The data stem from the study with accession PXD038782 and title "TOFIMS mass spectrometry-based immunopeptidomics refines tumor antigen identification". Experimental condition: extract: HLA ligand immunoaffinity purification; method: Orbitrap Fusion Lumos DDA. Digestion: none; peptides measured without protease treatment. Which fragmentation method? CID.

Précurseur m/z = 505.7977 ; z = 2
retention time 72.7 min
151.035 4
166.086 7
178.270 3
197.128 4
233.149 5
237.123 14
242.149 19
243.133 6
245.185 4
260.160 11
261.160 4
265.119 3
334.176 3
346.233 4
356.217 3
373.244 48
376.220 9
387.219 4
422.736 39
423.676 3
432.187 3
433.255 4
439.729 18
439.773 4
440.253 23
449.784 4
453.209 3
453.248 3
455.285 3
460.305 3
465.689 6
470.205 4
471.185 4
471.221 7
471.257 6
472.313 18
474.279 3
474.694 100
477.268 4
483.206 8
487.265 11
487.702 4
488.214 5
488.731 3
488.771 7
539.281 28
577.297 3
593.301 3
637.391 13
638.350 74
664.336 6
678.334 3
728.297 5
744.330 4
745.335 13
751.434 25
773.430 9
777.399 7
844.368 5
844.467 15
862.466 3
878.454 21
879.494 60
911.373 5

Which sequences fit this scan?
LPNDVVLQI 0.99

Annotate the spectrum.
| m/z | ion |
|---|---|
| 260.160 | y(2) |
| 373.244 | y(3) |
| 472.313 | y(4) |
| 539.281 | b(5) |
| 638.350 | b(6) |
| 751.434 | b(7) |
| 879.494 | b(8) |
| 242.149 | y(2)-H2O |
| 243.133 | y(2)-NH3 |
| 356.217 | y(3)-NH3 |
| 455.285 | y(4)-NH3 |
| 862.466 | b(8)-NH3 |